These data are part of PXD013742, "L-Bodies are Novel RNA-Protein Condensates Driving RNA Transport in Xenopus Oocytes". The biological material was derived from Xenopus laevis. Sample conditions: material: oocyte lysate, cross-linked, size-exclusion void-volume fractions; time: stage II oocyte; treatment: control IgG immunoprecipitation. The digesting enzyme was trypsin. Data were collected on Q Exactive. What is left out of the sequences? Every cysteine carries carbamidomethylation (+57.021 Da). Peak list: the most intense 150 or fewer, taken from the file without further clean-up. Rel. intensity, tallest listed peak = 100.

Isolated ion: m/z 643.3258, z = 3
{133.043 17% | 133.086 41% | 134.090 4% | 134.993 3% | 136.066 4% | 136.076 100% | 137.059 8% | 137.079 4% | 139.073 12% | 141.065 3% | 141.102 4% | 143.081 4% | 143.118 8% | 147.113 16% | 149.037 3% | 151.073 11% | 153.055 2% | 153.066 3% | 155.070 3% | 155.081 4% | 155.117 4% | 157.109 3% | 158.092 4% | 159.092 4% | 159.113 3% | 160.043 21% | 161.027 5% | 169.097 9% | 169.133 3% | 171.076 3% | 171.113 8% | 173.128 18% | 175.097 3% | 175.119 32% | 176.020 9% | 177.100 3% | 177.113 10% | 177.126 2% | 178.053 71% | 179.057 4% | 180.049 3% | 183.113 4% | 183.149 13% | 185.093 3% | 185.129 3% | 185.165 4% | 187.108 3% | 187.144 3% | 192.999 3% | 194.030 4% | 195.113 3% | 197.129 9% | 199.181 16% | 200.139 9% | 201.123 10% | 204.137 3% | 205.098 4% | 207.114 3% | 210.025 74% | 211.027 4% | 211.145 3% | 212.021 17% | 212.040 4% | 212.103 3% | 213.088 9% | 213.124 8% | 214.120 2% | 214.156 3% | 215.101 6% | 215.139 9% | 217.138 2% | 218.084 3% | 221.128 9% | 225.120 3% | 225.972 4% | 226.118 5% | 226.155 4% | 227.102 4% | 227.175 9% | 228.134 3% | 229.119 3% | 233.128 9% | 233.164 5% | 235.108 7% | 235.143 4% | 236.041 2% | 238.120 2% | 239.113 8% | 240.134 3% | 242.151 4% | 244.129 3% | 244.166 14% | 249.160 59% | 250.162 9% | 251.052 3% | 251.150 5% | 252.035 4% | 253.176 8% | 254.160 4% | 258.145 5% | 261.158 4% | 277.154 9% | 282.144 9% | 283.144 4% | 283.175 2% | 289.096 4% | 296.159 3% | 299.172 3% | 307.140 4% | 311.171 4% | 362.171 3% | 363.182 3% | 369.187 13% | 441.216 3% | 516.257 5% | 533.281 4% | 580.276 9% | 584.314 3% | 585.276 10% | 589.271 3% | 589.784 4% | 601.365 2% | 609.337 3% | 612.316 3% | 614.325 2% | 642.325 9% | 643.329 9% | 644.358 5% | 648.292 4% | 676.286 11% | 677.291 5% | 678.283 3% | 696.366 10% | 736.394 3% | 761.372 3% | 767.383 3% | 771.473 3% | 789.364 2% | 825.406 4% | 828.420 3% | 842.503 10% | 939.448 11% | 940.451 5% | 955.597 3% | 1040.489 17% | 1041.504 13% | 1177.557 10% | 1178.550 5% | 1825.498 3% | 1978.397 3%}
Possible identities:
1. YIVDFLHTNESFSSIR [0.99]
PTMs: none
Elemental formula: C88H130N22O27
Theoretical neutral mass: 1926.9476 Da
Share of listed intensity explained: 25%
Source protein: Translation initiation factor eIF2B subunit gamma (eif2b3.L, A0A8J1MVN3)
Position in protein: 219-234
Neutral mass: 1926.956 Da
Order not shown by the fragments: Y1-I2, V3-L6, F12-I15
Ions assigned:
136.076  immonium Y
137.079  immonium Y iso1
157.109  y1-H2O
158.092  y1-NH3
175.119  y1
249.160  a2
250.162  a2 iso1
277.154  b2
362.171  int VDF
580.276  y10-H2O^2+
589.271  y10^2+
609.337  y5
696.366  y6
825.406  y7
939.448  y8
940.451  y8 iso1
1040.489  y9
1177.557  y10